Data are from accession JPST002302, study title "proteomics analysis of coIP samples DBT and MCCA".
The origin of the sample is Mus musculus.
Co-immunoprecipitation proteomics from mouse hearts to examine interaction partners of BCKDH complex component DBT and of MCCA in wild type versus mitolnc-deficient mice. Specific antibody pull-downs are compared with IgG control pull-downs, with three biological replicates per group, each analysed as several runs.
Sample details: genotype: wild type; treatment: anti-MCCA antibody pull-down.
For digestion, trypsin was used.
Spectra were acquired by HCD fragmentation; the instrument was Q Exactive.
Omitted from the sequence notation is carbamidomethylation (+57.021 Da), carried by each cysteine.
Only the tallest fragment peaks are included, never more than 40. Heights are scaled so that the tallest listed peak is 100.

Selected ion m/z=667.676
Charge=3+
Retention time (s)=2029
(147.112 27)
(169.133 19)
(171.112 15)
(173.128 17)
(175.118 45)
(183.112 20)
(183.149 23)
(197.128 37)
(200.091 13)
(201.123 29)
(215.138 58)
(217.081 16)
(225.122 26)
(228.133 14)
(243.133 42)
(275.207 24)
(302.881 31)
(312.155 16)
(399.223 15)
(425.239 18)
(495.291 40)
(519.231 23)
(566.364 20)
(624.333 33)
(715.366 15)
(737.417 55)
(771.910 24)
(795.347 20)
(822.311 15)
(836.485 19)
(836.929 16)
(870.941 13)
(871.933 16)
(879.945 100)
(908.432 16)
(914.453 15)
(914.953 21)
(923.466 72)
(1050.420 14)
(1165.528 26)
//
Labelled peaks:
- y1, 147.112
- y2, 275.207
- y4, 495.291
- y5, 624.333
- y6, 737.417
- y7, 836.485
- b2, 228.133
- y16-NH3^2, 914.453
- internal VLEG, 399.223
- y16-NH3^2 M+1, 914.953
Peptide matches:
#1 (carb)-LASELDHVQEVLEGYKK | highly likely, 85%
#2 other | less likely, 15%
Modifications: carbamylation on the N-terminus
Molecular formula: C88H141N23O30
Matched intensity: 24%
Neutral mass: 2000.006 Da
Residues the ladder does not order: L1-A2, S3-E10, G14-Y15